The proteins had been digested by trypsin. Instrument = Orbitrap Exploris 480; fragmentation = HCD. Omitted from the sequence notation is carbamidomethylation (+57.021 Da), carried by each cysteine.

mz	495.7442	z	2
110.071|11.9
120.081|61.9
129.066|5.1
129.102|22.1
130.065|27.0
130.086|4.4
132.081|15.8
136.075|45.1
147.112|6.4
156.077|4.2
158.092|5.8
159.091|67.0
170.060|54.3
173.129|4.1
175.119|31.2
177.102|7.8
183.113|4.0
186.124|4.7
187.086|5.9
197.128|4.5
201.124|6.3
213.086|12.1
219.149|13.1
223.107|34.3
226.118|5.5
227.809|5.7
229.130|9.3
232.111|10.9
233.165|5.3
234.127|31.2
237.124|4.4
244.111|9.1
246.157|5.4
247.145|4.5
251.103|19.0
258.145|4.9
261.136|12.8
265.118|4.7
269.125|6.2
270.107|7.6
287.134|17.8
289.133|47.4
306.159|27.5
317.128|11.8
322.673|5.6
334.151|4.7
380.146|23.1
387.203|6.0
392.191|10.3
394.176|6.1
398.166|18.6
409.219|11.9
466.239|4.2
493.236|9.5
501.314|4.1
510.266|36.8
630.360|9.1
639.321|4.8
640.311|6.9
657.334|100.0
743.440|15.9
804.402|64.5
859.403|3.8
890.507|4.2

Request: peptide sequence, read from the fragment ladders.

Precursor m/z = 495.7442, charge = 2+, neutral mass = 989.474 Da.

y ions read from the C-terminal end; the starting point is water plus a proton (19.018):
y1 175.119: +156.101 = R
y2 246.157: +71.038 = A
y3 409.219: +163.062 = Y
y4 510.266: +101.047 = T
y5 657.334: +147.068 = F
y6 804.402: +147.068 = F
Final y -> MH+: 186.08 = W

The matched peptide is WFFTYAR, calculated mass 989.476 Da.

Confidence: 99%
Identified fragments: Imm-F = 120.08, Imm-Y = 136.08, y1-NH3 = 158.09, Imm-W = 159.09, y1 = 175.12, y2-NH3 = 229.13, int(TY-CO) = 237.12, y2 = 246.16, int(TY) = 265.12, a2 = 306.16, b2 = 334.15, y3-NH3 = 392.19, y3 = 409.22, y4-NH3 = 493.24, y4 = 510.27, y5-H2O = 639.32, y5-NH3 = 640.31, y5 = 657.33, y6 = 804.40